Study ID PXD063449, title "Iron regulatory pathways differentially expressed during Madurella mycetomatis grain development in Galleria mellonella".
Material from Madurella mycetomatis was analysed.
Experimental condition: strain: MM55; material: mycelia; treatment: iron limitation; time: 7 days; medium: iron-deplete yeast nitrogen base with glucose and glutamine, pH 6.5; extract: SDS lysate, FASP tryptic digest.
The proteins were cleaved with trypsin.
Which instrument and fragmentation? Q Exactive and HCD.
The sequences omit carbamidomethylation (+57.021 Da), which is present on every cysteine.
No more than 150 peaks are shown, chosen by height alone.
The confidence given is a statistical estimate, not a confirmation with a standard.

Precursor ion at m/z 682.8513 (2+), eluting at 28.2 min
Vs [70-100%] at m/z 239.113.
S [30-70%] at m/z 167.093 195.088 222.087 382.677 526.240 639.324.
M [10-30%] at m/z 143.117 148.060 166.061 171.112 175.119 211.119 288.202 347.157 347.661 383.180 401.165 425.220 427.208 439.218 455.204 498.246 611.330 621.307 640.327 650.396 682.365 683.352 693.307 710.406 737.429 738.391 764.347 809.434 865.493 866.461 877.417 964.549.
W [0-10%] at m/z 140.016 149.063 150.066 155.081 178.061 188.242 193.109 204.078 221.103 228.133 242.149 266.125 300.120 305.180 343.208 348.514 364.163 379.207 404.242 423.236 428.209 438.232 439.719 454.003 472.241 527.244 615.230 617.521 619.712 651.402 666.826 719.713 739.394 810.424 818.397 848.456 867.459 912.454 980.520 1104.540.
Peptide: THPYGHALVAGIE [very strong]
Elemental formula: C62H93N17O18
Error: -0.3 ppm
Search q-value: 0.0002
Protein: 60S ribosomal protein L27 (MMYC01_205423, A0A175W1R3)
Organism: Madurella mycetomatis
Measured neutral mass: 1363.688 Da
Fragment assignments:
148.060	y1+
211.119	a2+
221.103	b2-H2O+
228.133	internal VAG
239.113	b2+
242.149	internal AGI
266.125	internal GHA
347.157	b6++
347.661	b6++ 13C
379.207	internal GHAL
382.677	b7++
383.180	b7++ 13C
439.218	b8++
439.719	b8++ 13C
455.204	internal HPYG
526.240	internal PYGHA
527.244	internal PYGHA 13C
639.324	internal PYGHAL
640.327	internal PYGHAL 13C
693.307	b6+
764.347	b7+
848.456	y9-H2O+
866.461	y9+
867.459	y9+ 13C
877.417	b8+
1104.540	b11+